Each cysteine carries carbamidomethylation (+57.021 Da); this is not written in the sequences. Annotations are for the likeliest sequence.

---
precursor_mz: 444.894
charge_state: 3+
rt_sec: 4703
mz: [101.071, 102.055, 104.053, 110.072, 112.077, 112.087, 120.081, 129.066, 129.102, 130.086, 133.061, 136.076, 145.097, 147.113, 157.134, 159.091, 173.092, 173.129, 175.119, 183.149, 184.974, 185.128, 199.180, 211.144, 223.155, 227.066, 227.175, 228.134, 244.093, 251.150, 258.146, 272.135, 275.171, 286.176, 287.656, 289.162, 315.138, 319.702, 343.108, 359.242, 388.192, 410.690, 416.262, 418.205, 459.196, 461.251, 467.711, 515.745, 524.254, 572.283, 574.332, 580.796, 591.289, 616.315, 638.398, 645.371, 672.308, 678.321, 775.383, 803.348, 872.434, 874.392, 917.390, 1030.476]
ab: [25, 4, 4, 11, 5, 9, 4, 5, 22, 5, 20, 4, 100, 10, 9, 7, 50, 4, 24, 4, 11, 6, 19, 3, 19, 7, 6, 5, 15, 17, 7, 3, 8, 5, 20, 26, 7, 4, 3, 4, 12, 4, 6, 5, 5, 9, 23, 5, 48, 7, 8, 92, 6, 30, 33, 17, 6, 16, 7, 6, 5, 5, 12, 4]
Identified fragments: y(1) +R 175.119, y(2) +N 289.162, y(3) +E 418.205, y(4)²⁺ +R 287.656, y(6)²⁺ +MD 410.690, y(7)²⁺ +N 467.711, y(8)²⁺ +L 524.254, y(9)²⁺ +L 580.796, y(10)²⁺ +A 616.315, b(2) +TA 173.092, b(3) +L 286.176, y(2)-NH3 272.135, y(5)-NH3 672.308, y(6)-NH3 803.348, y(7)-NH3 917.390, y(7)-NH3²⁺ 459.196, y(8)-NH3 1030.476, y(8)-NH3²⁺ 515.745, y(9)-NH3²⁺ 572.283, a(2) 145.097, internal AL-CO 157.134, internal AL 185.128, internal LL-CO 199.180, internal LL 227.175, internal LN 228.134, internal EN 244.093, immonium E 102.055, immonium M 104.053, immonium R-NH3 112.087
ID: TALLNMDRENR
Probability: 99%
PTMs: none
Molecular formula: C53H93N19O19S
Matched intensity: 62%
Species: Homo sapiens
Neutral mass: 1331.660 Da

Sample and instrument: Sampled organism(s): Homo sapiens. Sample details: material: high-grade serous ovarian tumour tissue; clinical group: high-grade serous ovarian cancer. Proteins were digested with trypsin. Fragmentation was done with HCD.